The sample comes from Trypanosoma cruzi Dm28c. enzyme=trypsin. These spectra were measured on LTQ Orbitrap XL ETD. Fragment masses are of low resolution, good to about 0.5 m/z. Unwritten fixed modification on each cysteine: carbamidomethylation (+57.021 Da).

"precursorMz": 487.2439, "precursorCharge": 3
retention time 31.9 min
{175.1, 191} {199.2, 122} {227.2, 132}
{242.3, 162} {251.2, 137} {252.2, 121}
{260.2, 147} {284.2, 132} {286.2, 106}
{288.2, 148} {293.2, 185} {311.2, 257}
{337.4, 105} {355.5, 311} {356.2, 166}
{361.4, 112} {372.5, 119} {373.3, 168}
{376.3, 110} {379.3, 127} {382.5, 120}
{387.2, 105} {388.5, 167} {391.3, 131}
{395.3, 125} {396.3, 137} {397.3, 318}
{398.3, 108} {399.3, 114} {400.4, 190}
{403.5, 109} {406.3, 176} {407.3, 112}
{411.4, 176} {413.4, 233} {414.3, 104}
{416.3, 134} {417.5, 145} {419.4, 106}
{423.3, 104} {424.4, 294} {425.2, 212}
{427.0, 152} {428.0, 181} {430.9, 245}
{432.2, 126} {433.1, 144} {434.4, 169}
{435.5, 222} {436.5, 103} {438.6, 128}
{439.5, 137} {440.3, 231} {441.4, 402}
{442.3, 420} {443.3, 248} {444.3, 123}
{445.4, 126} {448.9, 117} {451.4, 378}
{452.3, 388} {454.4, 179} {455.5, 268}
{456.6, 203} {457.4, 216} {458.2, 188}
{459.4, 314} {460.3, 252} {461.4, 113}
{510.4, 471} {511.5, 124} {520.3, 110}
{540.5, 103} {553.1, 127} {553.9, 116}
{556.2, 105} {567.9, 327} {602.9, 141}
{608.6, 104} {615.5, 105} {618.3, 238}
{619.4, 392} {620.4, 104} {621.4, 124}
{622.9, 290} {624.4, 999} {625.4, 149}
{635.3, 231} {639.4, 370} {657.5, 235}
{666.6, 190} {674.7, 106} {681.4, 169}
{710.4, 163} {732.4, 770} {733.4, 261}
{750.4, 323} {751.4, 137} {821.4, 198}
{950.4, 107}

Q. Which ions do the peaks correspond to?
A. y2 +HK 284.2 | y3 +I 397.3 | y4 +L 510.4 | y5 +E 639.4 | y6 +A 710.4 | y7^2+ +D 413.4 | b3 +FRS 391.3 | b4 +E 520.3 | b5 +D 635.3 | b6 +D 750.4 | b7 +A 821.4 | b7^2+ 411.4 | b8 +E 950.4 | y3 13C 398.3 | y4 13C 511.5 | b6 13C 751.4

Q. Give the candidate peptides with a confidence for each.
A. FRSEDDAELIHK - 99%

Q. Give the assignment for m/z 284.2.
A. What appears at m/z 284.2 is y2, namely the last 2 residues (HK), charge 1+.

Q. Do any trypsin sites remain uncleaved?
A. 1, C-terminal to R2.

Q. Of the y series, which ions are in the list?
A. y2, y3, y4, y5, y6 and y7.

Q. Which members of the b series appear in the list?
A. b3, b4, b5, b6, b7 and b8.